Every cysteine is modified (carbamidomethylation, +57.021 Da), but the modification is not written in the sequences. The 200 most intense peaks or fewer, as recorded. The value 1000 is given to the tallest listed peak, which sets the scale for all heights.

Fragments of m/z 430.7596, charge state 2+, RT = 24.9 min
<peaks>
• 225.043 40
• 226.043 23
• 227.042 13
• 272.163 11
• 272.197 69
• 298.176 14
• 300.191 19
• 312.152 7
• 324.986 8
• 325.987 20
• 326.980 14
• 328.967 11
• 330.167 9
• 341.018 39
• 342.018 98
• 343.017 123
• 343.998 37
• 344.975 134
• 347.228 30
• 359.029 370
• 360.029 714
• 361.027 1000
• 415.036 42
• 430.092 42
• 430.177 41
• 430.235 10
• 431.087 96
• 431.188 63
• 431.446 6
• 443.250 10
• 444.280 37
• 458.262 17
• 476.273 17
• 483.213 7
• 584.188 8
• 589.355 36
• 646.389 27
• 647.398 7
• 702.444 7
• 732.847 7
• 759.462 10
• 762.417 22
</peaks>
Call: TGLIEK(+72.02)K (very low)
Fragment annotation: b3+ = 272.16; y2+ = 347.23; y3-H2O+ = 458.26; y3+ = 476.27; y4+ = 589.36; y5+ = 702.44; y6+ = 759.46

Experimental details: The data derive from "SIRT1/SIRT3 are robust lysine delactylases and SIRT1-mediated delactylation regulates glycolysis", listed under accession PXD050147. In terms of species, the sample is from Homo sapiens. Digest: trypsin. Spectra from Q Exactive HF, fragmentation method HCD.